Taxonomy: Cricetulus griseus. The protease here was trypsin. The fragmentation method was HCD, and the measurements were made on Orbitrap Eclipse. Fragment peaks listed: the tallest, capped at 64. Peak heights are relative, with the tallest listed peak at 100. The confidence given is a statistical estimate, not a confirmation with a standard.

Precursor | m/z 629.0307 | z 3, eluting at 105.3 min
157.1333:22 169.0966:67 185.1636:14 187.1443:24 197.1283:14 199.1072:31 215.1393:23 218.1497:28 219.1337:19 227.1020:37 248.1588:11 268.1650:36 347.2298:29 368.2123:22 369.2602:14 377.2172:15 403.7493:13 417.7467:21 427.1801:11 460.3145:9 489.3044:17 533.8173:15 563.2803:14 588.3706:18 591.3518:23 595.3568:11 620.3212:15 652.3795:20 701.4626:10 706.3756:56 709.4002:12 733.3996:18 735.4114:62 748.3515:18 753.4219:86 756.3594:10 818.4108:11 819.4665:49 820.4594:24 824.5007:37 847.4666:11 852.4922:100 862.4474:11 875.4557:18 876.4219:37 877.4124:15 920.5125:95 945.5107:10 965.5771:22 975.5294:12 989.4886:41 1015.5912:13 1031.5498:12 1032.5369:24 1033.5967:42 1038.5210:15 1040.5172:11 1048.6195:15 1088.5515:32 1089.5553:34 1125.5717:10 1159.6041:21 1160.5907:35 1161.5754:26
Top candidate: VRIPEGTVLTLDMLTVK
ID confidence: almost certain
Chemical formula: C84H149N21O25S
Precursor error: -2.7 ppm
Share of listed intensity explained: 55%
Precursor neutral mass: 1884.070 Da
Order not shown by the fragments: V1-I3, P4-E5, V16-K17
Annotation:
m/z 852.4922: b8
m/z 920.5125: y8
m/z 753.4219: b7
m/z 735.4114: b7-18
m/z 706.3756: y6
m/z 819.4665: y7
m/z 1033.5967: y9
m/z 227.1020: PE internal
m/z 824.5007: a8
m/z 199.1072: PE-28 internal
m/z 347.2298: y3
m/z 820.4594: b15^2+
m/z 187.1443: LT-28 internal
m/z 591.3518: y5
m/z 215.1393: LT internal
m/z 965.5771: b9
m/z 368.2123: b7-18^2+
m/z 417.7467: b8-18^2+
m/z 652.3795: b6
m/z 377.2172: b7^2+
m/z 533.8173: b10^2+
m/z 1048.6195: b10-18
m/z 369.2602: b3
m/z 197.1283: LT-18 internal
m/z 1015.5912: y9-18
m/z 595.3568: b5
m/z 460.3145: y4